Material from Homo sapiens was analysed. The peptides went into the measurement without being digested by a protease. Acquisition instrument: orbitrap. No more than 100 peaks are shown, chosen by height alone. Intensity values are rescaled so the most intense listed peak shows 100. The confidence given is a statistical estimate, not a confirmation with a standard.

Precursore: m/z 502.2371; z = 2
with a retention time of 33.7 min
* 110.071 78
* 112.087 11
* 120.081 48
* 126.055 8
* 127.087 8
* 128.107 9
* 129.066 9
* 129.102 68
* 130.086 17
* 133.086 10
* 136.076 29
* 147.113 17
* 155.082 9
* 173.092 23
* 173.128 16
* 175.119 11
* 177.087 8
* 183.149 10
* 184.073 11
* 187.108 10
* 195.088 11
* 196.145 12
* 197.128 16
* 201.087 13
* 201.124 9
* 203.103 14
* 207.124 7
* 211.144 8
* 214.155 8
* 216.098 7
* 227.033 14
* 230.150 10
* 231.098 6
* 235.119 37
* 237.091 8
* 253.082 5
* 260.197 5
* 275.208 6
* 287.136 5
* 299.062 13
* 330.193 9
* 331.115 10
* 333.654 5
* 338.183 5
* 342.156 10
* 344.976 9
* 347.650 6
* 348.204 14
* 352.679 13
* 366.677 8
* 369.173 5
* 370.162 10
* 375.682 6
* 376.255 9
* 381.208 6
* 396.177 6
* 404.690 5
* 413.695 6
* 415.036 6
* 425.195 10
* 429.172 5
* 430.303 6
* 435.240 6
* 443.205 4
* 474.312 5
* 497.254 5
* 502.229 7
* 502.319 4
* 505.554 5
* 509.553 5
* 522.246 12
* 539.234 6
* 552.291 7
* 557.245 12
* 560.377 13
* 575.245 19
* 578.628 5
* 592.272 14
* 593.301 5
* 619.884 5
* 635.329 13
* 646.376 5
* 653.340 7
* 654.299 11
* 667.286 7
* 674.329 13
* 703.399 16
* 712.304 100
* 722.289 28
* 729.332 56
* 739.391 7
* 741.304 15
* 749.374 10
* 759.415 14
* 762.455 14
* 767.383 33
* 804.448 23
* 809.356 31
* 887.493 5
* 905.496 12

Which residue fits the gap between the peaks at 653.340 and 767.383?
For a gap of 114.043, the match is asparagine (N), with residue mass 114.043.

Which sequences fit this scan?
{"LPHGFTNM[+15.9949]A": "firm, 99%"}

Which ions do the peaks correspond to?
110.07 (H immonium); 729.33 (y7-CH4SO); 120.08 (F immonium); 767.38 (b7); 173.09 (y2-CH4SO); 592.27 (y6-CH4SO); 348.20 (b3); 635.33 (b6-H2O); 749.37 (b7-H2O); 183.15 (a2); 330.19 (b3-H2O); 211.14 (b2); 237.09 (y2); 653.34 (b6); 739.39 (a7); 552.29 (b5); 375.68 (b7-NH3^2+); 287.14 (y3-CH4SO)

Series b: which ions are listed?
b2, b3, b5, b6 and b7.